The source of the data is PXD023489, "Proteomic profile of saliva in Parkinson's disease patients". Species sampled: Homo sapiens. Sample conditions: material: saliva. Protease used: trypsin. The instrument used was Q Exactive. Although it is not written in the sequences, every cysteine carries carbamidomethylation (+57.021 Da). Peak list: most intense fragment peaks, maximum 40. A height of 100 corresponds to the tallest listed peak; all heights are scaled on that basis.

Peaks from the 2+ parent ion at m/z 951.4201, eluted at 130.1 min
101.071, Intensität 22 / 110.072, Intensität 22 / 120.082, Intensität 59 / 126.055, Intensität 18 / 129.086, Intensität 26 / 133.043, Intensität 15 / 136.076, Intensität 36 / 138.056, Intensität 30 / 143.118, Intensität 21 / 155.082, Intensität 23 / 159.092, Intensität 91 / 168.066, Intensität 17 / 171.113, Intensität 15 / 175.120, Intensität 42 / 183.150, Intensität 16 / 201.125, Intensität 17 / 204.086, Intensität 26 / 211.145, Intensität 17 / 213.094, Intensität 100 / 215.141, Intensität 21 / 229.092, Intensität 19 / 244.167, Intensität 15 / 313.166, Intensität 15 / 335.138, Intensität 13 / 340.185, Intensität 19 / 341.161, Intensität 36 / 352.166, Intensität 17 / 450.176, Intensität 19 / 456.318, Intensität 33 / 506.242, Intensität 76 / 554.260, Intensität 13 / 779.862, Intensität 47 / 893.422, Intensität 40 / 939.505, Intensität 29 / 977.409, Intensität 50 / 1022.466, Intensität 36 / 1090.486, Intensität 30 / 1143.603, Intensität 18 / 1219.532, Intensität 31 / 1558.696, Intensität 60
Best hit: PDMPLEELGQQVDCDR
Match confidence: 90%
Chemical formula: C77H124N22O30S2
Calculated mass: 1900.8295 Da
Precursor mass error: -2.0 ppm
Intensity explained: 28%
Taxon: Homo sapiens
Termini: one end was not made by the enzyme
Residues whose order the peaks leave open: P1-M3, P4-L5, G9-D13, C14-D15
Ions assigned: 101.071 is immonium Q, 133.043 is immonium C(cam), 175.120 is y1, 340.185 is int. PLE, 450.176 is y3, 554.260 is b5, 779.862 is y13²⁺, 977.409 is y8, 1090.486 is y9, 1219.532 is y10, 1558.696 is y13